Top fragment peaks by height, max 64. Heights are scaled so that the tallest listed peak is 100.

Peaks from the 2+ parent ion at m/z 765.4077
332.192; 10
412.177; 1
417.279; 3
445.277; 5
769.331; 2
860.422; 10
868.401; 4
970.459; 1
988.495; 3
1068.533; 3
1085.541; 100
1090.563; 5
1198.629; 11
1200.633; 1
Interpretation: AFLIPQGEVEEVAK [90%]
Modifications: none; Theoretical neutral mass: 1528.8137 Da; Explained intensity: 91%; Residues whose order the peaks leave open: A1-L3, G7-K14
Matched peaks:
b3: 332.192
PQGE internal: 412.177
b4: 445.277
y8: 860.422
y9-18: 970.459
y9: 988.495
y10-17: 1068.533
y10: 1085.541
y11: 1198.629

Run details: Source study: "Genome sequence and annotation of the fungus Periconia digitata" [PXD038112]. The biological material was derived from Periconia digitata. Sample conditions: strain: Y3 (CNCM I-4278); material: mycelium. Protease for the digest: trypsin. MS/MS acquired on timsTOF Pro.